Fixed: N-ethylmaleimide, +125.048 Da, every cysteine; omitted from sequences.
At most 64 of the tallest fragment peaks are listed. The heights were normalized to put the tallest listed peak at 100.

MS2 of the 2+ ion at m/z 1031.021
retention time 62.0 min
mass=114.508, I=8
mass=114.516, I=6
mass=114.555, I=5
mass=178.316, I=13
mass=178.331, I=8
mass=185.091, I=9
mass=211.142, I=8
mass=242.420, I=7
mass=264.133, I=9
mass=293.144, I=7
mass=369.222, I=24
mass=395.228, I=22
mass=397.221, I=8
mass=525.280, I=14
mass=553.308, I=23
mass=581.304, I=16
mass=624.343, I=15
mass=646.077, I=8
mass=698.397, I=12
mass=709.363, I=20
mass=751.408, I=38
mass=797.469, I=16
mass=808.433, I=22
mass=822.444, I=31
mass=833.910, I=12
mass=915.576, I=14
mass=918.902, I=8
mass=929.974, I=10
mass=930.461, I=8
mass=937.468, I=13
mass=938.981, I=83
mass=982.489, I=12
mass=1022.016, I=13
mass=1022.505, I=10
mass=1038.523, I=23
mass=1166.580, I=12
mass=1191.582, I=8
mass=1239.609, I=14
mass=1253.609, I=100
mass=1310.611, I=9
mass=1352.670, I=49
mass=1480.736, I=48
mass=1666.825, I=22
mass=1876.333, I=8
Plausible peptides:
1. PSPLWQVSQTDAPTPSPPR [very high, 99%]
Bonds covered: 13 of 18 | Observed mass: 2060.027 Da
Explained peaks: 185.091 (b2) | 211.142 (internal PL) | 264.133 (b3-H2O) | 369.222 (y3) | 395.228 (b4) | 397.221 (internal PLW) | 525.280 (internal PLWQ) | 553.308 (y5) | 581.304 (b5) | 709.363 (b6) | 751.408 (y7) | 808.433 (b7) | 822.444 (y8) | 833.910 (y15 2+) | 929.974 (y17-H2O 2+) | 930.461 (y17-NH3 2+) | 937.468 (y9) | 938.981 (y17 2+) | 982.489 (y18 2+) | 1022.016 (prec-H2O 2+) | 1022.505 (prec-NH3 2+) | 1038.523 (y10) | 1166.580 (y11) | 1239.609 (b11) | 1253.609 (y12) | 1352.670 (y13) | 1480.736 (y14) | 1666.825 (y15)

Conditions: Organisms in this study: Yarrowia lipolytica and Rhodotorula toruloides. Recorded for this sample: strain: IFO0880; material: cells; method: label-free data-dependent acquisition, Orbitrap Fusion Lumos. Protease for the digest: trypsin. MS2 fragmentation method: HCD.